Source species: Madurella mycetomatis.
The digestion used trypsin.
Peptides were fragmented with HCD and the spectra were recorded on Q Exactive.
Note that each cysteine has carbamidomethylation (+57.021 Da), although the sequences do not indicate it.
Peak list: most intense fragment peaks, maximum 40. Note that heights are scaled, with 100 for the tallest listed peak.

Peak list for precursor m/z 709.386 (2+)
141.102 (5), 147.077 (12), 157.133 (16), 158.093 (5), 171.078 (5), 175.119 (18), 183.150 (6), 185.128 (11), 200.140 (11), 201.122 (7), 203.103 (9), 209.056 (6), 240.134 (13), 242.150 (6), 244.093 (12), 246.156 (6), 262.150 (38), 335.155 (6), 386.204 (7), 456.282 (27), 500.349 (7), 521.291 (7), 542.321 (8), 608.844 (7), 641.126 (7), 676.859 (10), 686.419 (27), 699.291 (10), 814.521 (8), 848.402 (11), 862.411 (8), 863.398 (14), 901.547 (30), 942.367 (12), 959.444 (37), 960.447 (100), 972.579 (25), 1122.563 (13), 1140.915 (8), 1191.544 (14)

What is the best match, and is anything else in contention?
TTDQASKGEIIVR (99%)

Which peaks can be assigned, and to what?
y1-NH3 (158.093), y1 (175.119), b2 (203.103), y4 (500.349), y10-NH3^2 (542.321), y6 (686.419), y7 (814.521), y8 (901.547), y9 (972.579)